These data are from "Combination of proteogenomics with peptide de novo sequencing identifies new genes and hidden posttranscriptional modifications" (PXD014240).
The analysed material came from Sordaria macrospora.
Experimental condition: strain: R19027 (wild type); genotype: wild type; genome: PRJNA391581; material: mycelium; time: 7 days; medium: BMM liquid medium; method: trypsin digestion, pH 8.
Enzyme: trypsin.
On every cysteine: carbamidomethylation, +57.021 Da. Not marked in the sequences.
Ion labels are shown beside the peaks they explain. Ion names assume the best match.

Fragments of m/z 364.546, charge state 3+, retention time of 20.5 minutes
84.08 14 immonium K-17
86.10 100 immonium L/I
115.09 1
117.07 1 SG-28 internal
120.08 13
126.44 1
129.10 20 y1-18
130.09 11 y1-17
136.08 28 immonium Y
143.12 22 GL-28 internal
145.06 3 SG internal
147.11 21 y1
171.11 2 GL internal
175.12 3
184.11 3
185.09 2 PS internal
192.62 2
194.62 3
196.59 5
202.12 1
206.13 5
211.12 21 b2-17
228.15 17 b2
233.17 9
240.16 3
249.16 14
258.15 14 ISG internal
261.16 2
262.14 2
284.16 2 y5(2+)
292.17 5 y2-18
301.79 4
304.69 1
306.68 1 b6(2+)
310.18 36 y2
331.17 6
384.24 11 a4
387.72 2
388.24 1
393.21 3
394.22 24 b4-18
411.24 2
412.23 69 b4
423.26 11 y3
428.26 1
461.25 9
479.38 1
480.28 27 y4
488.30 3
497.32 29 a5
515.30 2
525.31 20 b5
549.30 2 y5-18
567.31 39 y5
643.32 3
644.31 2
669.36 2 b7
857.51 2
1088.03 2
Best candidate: ARPSISGLYK
Estimated confidence: 99%
Modifications: none
Theoretical neutral mass: 1090.6135 Da
Intensity explained: 83%
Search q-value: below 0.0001
Order taken from the database: A1-R2, P3-S4